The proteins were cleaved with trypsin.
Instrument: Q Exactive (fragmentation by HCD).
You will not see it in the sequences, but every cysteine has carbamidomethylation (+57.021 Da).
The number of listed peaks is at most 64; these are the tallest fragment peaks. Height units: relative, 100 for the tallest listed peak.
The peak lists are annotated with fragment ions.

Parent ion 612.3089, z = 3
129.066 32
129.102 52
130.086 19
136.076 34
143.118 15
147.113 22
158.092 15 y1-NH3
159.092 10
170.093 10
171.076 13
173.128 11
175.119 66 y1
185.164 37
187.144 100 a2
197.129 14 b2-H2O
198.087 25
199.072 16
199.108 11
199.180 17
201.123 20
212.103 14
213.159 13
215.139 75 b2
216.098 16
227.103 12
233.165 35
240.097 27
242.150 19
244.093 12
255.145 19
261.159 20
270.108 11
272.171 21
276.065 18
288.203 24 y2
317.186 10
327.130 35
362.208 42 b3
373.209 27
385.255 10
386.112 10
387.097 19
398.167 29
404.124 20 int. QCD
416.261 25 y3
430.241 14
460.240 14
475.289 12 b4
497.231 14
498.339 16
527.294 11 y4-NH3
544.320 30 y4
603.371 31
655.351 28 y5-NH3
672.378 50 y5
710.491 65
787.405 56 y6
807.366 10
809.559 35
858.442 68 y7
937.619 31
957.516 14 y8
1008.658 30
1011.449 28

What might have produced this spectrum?
TLFIQCDVADQQQLR [99%]

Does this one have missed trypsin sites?
None were missed.